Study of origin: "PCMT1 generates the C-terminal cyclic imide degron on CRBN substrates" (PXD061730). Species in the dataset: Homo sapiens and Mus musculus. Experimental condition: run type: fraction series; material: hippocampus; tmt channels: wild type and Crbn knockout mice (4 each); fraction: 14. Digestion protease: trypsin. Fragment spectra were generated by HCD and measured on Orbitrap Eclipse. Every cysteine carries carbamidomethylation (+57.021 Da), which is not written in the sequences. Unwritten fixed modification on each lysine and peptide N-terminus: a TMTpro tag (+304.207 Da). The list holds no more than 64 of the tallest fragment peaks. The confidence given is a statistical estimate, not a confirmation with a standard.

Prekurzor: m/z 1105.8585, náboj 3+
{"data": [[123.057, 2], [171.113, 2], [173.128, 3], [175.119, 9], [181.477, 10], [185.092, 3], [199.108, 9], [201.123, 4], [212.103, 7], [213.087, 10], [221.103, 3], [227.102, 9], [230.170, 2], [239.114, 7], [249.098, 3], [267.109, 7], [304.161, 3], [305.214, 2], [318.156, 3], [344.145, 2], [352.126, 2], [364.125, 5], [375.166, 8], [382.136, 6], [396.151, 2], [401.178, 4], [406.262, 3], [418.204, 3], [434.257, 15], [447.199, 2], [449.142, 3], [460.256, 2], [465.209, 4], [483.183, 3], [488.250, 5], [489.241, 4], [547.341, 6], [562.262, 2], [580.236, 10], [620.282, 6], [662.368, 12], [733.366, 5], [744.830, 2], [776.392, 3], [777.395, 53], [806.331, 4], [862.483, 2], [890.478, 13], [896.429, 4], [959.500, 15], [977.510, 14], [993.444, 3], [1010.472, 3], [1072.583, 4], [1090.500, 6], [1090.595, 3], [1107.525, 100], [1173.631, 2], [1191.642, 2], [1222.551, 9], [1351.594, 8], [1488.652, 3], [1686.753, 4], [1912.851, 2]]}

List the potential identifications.
ELDDISLTPDPEPTHEDPNYLMANER
Confidence in the match: secure, 99%

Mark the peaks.
175.119 y1, 304.161 y2, 418.204 y3, 489.241 y4, 620.282 y5, 733.366 y6, 896.429 y7, 1010.472 y8, 1107.525 y9, 1222.551 y10, 1351.594 y11, 1488.652 y12, 744.830 y12++, 1686.753 y14, 1912.851 y16, 434.257 b1, 547.341 b2, 662.368 b3, 777.395 b4, 890.478 b5, 977.510 b6, 1090.595 b7, 1191.642 b8, 401.178 y3-NH3, 993.444 y8-NH3, 1090.500 y9-NH3, 959.500 b6-H2O, 1072.583 b7-H2O, 1173.631 b8-H2O, 406.262 a1, 862.483 a5, 171.113 internal-TP-CO, 173.128 internal-IS-CO, 185.092 internal-PD-CO, 199.108 internal-TP, 201.123 internal-IS, 212.103 internal-PN, 213.087 internal-PD, 221.103 internal-TH-H2O, 227.102 internal-PE, 239.114 internal-TH, 249.098 internal-HE-H2O, 267.109 internal-HE, 344.145 internal-LDD, 364.125 internal-HED-H2O, 375.166 internal-PNY, 382.136 internal-HED, 465.209 internal-EPTH, 483.183 internal-THED, 488.250 internal-PNYL, 562.262 internal-PEPTH, 580.236 internal-PTHED, 305.214 tag ion

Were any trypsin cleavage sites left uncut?
The peptide contains none.

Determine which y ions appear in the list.
y1, y2, y3, y4, y5, y6, y7, y8, y9, y10, y11, y12, y14 and y16.